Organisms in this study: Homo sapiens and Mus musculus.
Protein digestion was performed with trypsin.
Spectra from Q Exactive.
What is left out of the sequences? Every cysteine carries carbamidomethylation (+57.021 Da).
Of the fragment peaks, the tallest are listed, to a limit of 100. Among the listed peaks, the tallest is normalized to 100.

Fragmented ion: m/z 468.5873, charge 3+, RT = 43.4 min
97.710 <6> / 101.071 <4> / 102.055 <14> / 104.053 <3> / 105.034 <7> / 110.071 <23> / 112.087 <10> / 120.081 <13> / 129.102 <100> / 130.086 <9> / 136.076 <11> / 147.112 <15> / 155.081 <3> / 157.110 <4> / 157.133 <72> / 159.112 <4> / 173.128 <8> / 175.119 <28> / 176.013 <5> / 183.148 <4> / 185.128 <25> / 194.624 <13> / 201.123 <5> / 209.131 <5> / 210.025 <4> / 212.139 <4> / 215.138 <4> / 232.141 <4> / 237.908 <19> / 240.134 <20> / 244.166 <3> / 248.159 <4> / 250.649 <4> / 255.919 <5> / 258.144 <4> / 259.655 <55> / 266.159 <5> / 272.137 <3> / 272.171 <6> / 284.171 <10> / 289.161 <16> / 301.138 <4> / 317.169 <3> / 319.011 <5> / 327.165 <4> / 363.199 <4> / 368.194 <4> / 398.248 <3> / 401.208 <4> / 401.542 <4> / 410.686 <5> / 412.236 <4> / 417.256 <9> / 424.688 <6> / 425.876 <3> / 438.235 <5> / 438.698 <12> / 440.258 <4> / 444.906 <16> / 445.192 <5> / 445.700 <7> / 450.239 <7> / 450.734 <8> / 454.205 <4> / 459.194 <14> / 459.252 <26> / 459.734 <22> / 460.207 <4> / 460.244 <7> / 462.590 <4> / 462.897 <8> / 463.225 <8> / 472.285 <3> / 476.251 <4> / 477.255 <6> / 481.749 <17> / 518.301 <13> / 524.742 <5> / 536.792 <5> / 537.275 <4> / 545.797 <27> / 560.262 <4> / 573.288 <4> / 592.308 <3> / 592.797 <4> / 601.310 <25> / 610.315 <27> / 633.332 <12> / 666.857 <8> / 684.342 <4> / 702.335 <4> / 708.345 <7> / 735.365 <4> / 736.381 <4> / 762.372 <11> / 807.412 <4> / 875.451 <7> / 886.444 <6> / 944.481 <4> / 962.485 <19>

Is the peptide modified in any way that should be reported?
None to report.

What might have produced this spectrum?
ALEKSSPGMATRR 99%

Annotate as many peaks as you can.
ion	m/z
imm(E)	102.06
imm(M)	104.05
imm(R-NH3)	112.09
y1-H2O+	157.11
a2+	157.13
y1+	175.12
b2+	185.13
y8++	438.24
y12+++	444.91
precursor-H2O+++	462.59
y9++	481.75
y10-H2O++	536.79
b11++	537.28
y10++	545.80
y11-H2O++	601.31
y11++	610.32
y12++	666.86
y8+	875.45
y9-H2O+	944.48
y9+	962.49